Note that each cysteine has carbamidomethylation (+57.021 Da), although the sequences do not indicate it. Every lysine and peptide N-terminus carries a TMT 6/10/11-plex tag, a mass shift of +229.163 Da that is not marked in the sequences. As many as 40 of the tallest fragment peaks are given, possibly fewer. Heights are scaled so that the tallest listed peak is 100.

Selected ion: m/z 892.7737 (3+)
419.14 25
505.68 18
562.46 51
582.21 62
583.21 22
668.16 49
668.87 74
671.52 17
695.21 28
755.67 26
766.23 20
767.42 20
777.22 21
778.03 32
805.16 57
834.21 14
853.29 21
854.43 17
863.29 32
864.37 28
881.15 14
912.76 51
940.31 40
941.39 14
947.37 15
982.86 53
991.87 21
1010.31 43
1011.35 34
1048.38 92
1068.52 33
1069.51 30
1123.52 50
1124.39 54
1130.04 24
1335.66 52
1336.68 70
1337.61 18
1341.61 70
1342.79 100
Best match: EFVEEFIW(+31.99)PAVQSSALYEDR
ID confidence: 90%
Mods: dioxidation on W8
Formula: C120[13C]4H179N26[15N]O39
Mass error: +1.3 ppm
Cleavages seen: 12 of 19
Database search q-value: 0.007
Protein: Argininosuccinate synthase (Ass1, P16460)
Position in protein: 67-86
Organism: Mus musculus
Explained peaks: y3 +EDR = 419.14, y4 +Y = 582.21, y5 +L = 695.21, y6 +A = 766.23, y7 +S = 853.29, y8 +S = 940.31, y9 +Q = 1068.52, y12 +PAV = 1335.66, y12++ = 668.16, y13++ +W(+31.99) = 777.22, y14++ +I = 834.21, b5 = 863.29, b6 +F = 1010.31, b6++ = 505.68, b7 +I = 1123.52, b8 +W(+31.99) = 1341.61, b8++ = 671.52, b10++ +PA = 755.67, b11++ +V = 805.16, b13++ +QS = 912.76, b15++ +SA = 991.87, b16++ +L = 1048.38, b17++ +Y = 1130.04, b14-H2O++ or b14-NH3++ = 947.37, y4 13C = 583.21, y8 13C = 941.39, b6 13C = 1011.35

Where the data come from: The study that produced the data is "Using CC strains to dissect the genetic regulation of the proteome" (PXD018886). The sample derives from Mus musculus. The sample: material: liver; strain: Collaborative Cross inbred strains (mixed); mixed: 10 Collaborative Cross mice of both sexes plus pooled reference channel. The digest was prepared with trypsin. Mass spectrometer Orbitrap Fusion Lumos, fragmentation CID. The fragment scans are low resolution (about ±0.5 m/z).